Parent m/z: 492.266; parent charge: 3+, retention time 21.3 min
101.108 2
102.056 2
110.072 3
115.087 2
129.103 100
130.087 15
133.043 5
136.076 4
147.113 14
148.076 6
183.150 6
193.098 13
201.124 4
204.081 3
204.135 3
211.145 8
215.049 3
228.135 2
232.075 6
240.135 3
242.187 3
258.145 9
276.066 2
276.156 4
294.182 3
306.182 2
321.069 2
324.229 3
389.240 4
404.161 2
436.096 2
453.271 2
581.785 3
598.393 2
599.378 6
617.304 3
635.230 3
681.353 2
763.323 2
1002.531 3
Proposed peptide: LKAC(cam)C(cam)DKPLLQ(deam)K
Assignment confidence: 99%
Modifications: carbamidomethylation on C4, carbamidomethylation on C5 and deamidation on Q11
Molecular formula: C63H111N17O19S2
Calculated monoisotopic mass: 1473.7684 Da
Explained intensity: 68%
Taxon: Equus caballus
Residues whose order the peaks leave open: C5-K7, P8-L9
Peak annotations:
101.11  imm. K
129.10  y1-18
130.09  y1-17
133.04  imm. C(cam)
147.11  y1
242.19  b2
258.15  y2-18
276.16  y2
324.23  PLL internal
389.24  y3
404.16  C(cam)DK internal
436.10  C(cam)C(cam)D internal
453.27  PLLQ(deam) internal
581.79  y9^2+
599.38  y5
617.30  y10^2+
681.35  y11^2+
1002.53  y8

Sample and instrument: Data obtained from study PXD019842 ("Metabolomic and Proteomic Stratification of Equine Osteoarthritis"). Source species: Equus caballus. Sample details: material: synovial fluid; extract: native (no depletion). The protease here was trypsin. The instrument used was Q Exactive.